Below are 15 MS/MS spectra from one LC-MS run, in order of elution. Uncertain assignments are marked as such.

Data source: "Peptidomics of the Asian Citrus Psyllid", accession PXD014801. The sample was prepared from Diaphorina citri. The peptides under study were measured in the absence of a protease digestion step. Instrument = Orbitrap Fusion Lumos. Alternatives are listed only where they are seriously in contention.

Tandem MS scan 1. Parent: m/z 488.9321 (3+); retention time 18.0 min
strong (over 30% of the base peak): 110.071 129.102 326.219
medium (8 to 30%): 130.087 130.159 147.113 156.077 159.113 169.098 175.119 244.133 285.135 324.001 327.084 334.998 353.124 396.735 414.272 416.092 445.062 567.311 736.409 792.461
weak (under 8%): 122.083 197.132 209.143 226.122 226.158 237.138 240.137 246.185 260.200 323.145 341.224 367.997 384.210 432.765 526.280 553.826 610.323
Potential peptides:
- DDKELKGGHAPAVK - high
Matched peaks: y1 at 147.113, y2 at 246.185, y3++ at 159.113, y4 at 414.272, y8 at 736.409, y9++ at 432.765, y11++ at 553.826, y1-H2O at 129.102, y1-NH3 at 130.087, internal APA at 240.137, internal GGHA at 323.145, imm. H at 110.071

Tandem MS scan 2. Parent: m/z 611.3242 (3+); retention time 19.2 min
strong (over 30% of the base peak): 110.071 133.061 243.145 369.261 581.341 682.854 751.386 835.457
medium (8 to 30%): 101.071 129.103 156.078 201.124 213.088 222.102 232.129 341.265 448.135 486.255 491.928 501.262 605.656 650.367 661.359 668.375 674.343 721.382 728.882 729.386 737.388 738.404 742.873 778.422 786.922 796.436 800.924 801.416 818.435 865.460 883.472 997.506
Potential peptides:
- RVIPDSQSNPNRHVVN - high
Matched peaks: y1 at 133.061, y2 at 232.129, y6 at 738.404, y7 at 835.457, b3 at 369.261, b5 at 581.341, b6 at 668.375, b7 at 796.436, b8 at 883.472, b9 at 997.506, b12++ at 682.854, b13++ at 751.386, b14++ at 800.924, y6-NH3 at 721.382, y7-NH3 at 818.435, b6-H2O at 650.367, b7-H2O at 778.422, b8-H2O at 865.460, b12-NH3++ at 674.343, b13-NH3++ at 742.873, a3 at 341.265, p-NH3+++ at 605.656, internal PD at 213.088, imm. Q at 101.071, imm. H at 110.071

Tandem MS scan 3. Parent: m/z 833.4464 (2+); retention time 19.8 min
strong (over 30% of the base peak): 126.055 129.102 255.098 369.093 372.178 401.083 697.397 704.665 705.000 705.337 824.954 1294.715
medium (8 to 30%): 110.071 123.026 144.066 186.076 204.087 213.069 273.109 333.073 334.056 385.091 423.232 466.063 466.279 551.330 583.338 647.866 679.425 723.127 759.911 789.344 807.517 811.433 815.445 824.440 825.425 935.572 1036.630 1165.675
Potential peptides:
- [+42.0106]-TEVEETQKKKRTF - high
Matched peaks: y3 at 423.232, y4 at 551.330, y5 at 679.425, y6 at 807.517, y7 at 935.572, y8 at 1036.630, y9 at 1165.675, y9++ at 583.338, y10 at 1294.715, y10++ at 647.866, y11++ at 697.397, b1 at 144.066, b2 at 273.109, b3 at 372.178, b2-H2O at 255.098, p-H2O++ at 824.440

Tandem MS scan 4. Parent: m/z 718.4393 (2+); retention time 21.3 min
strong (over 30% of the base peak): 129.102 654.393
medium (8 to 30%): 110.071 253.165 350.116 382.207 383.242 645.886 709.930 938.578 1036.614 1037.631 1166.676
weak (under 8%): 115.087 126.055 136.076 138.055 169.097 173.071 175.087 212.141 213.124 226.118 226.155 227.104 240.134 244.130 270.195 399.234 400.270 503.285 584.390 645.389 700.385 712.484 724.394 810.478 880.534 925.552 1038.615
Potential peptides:
- IREVPEALKPRK - high
Matched peaks: y3 at 400.270, y6 at 712.484, y8 at 938.578, y9 at 1037.631, y10 at 1166.676, b2 at 270.195, b3 at 399.234, b6 at 724.394, b9 at 1036.614, b11++ at 645.389, y1-H2O at 129.102, y3-NH3 at 383.242, b2-NH3 at 253.165, b3-NH3 at 382.207, p-NH3++ at 709.930, b11++ iso1 at 645.886

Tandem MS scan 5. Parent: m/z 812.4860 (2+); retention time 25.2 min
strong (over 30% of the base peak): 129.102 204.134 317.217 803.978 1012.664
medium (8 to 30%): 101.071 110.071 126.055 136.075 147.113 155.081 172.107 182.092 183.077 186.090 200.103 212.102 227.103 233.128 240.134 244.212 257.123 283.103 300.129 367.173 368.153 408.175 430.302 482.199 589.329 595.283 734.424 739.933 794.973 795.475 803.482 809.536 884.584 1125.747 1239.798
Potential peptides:
- QAGQNIGAGRKIILGK - high
Matched peaks: y1 at 147.113, y2 at 204.134, y3 at 317.217, y4 at 430.302, y10 at 1012.664, y11 at 1125.747, y12 at 1239.798, b2 at 200.103, b3 at 257.123, y1-H2O at 129.102, b2-H2O at 182.092, b2-NH3 at 183.077, b4-H2O at 367.173, b4-NH3 at 368.153, b5-NH3 at 482.199, b6-NH3 at 595.283, b12-NH3++ at 589.329, a1 at 101.071, a2 at 172.107, p-H2O++ at 803.482, p-NH3++ at 803.978, internal GQN at 300.129

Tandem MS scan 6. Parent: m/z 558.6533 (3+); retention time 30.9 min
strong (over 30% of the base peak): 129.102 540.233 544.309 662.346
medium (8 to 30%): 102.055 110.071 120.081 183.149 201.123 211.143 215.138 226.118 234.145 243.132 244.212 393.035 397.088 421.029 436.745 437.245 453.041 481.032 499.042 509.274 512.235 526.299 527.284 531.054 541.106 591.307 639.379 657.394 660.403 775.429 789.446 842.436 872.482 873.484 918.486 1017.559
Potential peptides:
- KSLNTIVEEANKLSK - fairly high
Matched peaks: y2 at 234.145, y6 at 660.403, y7 at 789.446, y8 at 918.486, y9 at 1017.559, b5 at 544.309, b6 at 657.394, y1-H2O at 129.102, b5-H2O at 526.299, b5-NH3 at 527.284, b6-H2O at 639.379, b11-H2O++ at 591.307, imm. E at 102.055

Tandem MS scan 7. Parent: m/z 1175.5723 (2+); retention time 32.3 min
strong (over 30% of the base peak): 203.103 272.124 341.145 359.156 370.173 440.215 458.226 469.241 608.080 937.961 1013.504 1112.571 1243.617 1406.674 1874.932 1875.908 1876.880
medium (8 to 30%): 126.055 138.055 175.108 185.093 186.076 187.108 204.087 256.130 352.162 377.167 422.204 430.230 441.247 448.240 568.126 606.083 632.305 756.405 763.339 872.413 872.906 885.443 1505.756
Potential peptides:
- TTSSVPGSQVYMVQETRTHEI - high
Matched peaks: y6 at 756.405, y7 at 885.443, y8 at 1013.504, y9 at 1112.571, y10 at 1243.617, y11 at 1406.674, y12 at 1505.756, y16 at 1874.932, y16++ at 937.961, b2 at 203.103, b4 at 377.167, b2-H2O at 185.093, b3-H2O at 272.124, b4-H2O at 359.156, b5-H2O at 458.226, a2 at 175.108, internal SV at 187.108, internal PGSQ at 370.173, internal PGSQV at 469.241, internal PGSQVY at 632.305

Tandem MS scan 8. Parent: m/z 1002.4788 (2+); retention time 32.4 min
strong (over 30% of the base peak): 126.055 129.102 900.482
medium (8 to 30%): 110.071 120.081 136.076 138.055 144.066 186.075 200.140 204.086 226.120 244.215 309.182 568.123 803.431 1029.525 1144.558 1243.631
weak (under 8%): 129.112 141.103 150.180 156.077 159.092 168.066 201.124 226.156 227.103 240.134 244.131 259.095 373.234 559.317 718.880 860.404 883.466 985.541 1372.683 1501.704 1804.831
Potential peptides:
- AKSSEEEVDEPPFWAQR-[-0.9840] - high
Matched peaks: y3 at 373.234, y4 at 559.317, y6 at 803.431, y7 at 900.482, y8 at 1029.525, y9 at 1144.558, y10 at 1243.631, y11 at 1372.683, y12 at 1501.704, y15 at 1804.831, b2 at 200.140, b8 at 860.404, y7-NH3 at 883.466, imm. F at 120.081, imm. W at 159.092

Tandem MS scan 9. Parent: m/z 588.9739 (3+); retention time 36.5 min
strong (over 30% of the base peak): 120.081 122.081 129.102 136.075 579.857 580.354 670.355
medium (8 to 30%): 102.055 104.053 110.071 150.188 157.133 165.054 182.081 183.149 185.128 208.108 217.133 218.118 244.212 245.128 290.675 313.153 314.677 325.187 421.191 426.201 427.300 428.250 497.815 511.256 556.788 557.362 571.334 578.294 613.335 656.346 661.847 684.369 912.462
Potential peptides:
- AIKDPMGSSKPINPFY - fairly high
Matched peaks: y1 at 182.081, y3 at 426.201, b2 at 185.128, b4 at 428.250, b6 at 656.346, b11++ at 556.788, b12++ at 613.335, b13++ at 670.355, b13-NH3++ at 661.847, a2 at 157.133, internal PIN at 325.187, imm. M at 104.053, imm. F at 120.081, imm. Y at 136.075

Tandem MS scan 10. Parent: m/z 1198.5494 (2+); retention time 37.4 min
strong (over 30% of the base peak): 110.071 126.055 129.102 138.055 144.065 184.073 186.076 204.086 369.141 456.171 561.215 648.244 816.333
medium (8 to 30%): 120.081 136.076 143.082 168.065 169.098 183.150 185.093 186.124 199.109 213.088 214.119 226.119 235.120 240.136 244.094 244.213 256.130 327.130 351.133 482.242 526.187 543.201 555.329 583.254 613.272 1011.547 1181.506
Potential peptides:
- NVNKVDDLIYEYNPASPDNES - fairly high
Matched peaks: y5 at 561.215, y6 at 648.244, y8 at 816.333, b2 at 214.119, b5 at 555.329, b9 at 1011.547, y5-H2O at 543.201, a2 at 186.124, internal PAS at 256.130, internal PDN at 327.130, internal PDNE at 456.171, imm. Y at 136.076

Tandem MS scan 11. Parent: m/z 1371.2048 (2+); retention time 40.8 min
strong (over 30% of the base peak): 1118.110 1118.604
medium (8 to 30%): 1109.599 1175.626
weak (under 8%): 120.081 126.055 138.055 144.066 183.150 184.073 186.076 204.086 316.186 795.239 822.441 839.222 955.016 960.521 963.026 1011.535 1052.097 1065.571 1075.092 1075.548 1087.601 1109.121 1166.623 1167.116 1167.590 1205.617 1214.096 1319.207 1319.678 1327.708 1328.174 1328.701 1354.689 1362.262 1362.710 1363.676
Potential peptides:
- IYDDPVNPHERINIPGYRYLPIS - fairly high
Matched peaks: y3 at 316.186, y9 at 1065.571, y16++ at 963.026, y19++ at 1118.110, y20++ at 1175.626, b18++ at 1075.548, y17-NH3++ at 1011.535, y19-NH3++ at 1109.599, y20-H2O++ at 1166.623, y20-NH3++ at 1167.116, p-NH3++ at 1362.710, y19++ iso1 at 1118.604

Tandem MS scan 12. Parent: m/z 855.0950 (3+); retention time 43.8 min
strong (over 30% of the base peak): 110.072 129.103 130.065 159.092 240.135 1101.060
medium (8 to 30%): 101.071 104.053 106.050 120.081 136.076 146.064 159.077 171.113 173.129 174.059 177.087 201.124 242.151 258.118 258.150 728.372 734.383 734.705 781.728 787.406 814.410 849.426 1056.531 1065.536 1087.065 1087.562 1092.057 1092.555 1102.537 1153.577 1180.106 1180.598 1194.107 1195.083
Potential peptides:
- EKASTKERSVEDEIRELEAWAS - low
Matched peaks: y1 at 106.050, y2 at 177.087, y20++ at 1153.577, b18++ at 1065.536, b19++ at 1101.060, b20++ at 1194.107, y2-H2O at 159.077, y9-H2O at 1056.531, b2-H2O at 240.135, b19-H2O++ at 1092.057, b19-NH3++ at 1092.555, p-NH3+++ at 849.426, imm. W at 159.092

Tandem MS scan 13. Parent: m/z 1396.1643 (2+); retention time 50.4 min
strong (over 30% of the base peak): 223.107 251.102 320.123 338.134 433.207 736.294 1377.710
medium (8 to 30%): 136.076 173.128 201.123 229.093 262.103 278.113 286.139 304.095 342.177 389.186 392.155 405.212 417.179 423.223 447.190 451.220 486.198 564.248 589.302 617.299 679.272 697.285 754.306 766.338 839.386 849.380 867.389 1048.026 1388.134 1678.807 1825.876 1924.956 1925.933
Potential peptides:
- SYSLMDGIVFGEDLRDKVLNNYNE - fairly high
Matched peaks: y2 at 262.103, y6 at 766.338, y11 at 1377.710, y14 at 1678.807, y15 at 1825.876, y16 at 1924.956, y18++ at 1048.026, b2 at 251.102, b3 at 338.134, b4 at 451.220, b6 at 697.285, b7 at 754.306, b8 at 867.389, b3-H2O at 320.123, b4-H2O at 433.207, b5-H2O at 564.248, b6-H2O at 679.272, b7-H2O at 736.294, b8-H2O at 849.380, a2 at 223.107, a4 at 423.223, internal SL-CO at 173.128, internal SL at 201.123, internal NN at 229.093, internal NY at 278.113, internal DGI at 286.139, internal MDG at 304.095, internal LNN at 342.177, internal NNY at 392.155, internal LMDG at 417.179, internal SLMD at 447.190, imm. Y at 136.076

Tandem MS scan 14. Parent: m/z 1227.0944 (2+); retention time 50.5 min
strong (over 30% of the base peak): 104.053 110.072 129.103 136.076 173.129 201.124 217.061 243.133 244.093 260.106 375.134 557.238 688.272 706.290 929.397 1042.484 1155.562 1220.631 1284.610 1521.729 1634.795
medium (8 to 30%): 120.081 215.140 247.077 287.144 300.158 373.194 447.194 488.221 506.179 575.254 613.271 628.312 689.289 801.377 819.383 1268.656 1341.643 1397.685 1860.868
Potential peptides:
- SLMDQMILGEDLRNEDLLEGY-[-0.9840] - fairly high
Matched peaks: y10 at 1220.631, y13 at 1521.729, y14 at 1634.795, b2 at 201.124, b4 at 447.194, b5 at 575.254, b6 at 706.290, b7 at 819.383, b16 at 1860.868, b5-H2O at 557.238, b6-H2O at 688.272, b7-H2O at 801.377, a2 at 173.129, internal LE-CO at 215.140, internal LE at 243.133, internal DQ at 244.093, internal MD at 247.077, internal QM at 260.106, internal LGE at 300.158, internal QMI at 373.194, internal MDQ at 375.134, internal LMDQ at 488.221, internal MDQM at 506.179, imm. M at 104.053, imm. Y at 136.076

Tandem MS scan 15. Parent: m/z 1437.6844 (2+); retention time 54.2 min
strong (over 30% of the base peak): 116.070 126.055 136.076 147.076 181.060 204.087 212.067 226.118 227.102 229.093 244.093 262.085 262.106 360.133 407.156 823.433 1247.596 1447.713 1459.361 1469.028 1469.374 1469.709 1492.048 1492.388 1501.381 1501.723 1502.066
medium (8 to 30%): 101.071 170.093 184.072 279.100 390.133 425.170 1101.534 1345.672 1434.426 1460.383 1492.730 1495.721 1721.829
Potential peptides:
- PQVQQIEYDQPIQPGFNPELQYEN - fairly high
Matched peaks: y2 at 262.106, y3 at 425.170, b2 at 226.118, b7 at 823.433, b9 at 1101.534, b15 at 1721.829, y2-H2O at 244.093, y3-H2O at 407.156, imm. Q at 101.071, imm. Y at 136.076